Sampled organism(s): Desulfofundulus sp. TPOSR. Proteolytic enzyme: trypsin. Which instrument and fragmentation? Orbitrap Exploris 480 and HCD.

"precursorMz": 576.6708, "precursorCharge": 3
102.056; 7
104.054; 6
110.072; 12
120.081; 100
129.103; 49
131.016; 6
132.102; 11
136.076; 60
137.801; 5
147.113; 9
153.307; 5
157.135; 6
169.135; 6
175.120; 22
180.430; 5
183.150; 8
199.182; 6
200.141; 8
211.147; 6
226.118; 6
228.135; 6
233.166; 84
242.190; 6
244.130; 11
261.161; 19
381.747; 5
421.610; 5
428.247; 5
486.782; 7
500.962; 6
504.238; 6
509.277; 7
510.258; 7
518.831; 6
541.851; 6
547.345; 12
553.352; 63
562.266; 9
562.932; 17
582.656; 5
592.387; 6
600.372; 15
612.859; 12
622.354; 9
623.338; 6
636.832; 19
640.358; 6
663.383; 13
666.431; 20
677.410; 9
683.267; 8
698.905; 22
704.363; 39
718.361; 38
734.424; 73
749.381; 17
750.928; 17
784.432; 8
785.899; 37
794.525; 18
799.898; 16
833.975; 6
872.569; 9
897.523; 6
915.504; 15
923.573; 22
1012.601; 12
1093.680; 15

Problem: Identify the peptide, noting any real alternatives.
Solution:
#1 FIAATMGLEKLPPALR | 99%

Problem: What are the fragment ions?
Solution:
120.081  F immonium
233.166  a_2
734.424  y_14++
553.352  y_5
698.905  y_13++
175.120  y_1
923.573  y_8
666.431  y_6
261.161  b_2
794.525  y_7
1093.680  y_10
663.383  y_12++
547.345  y_10++
612.859  y_11++
244.130  internal-AAT
102.056  E immonium
518.831  y_9++
226.118  internal-AAT-H2O
104.054  M immonium

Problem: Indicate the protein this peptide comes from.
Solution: Probable cell division protein WhiA (whiA, A0A1M6C462, Desulfofundulus thermosubterraneus), residues 250 to 265.

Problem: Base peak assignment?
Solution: The ion at m/z 120.081 is F immonium, corresponding to the immonium ion of phenylalanine.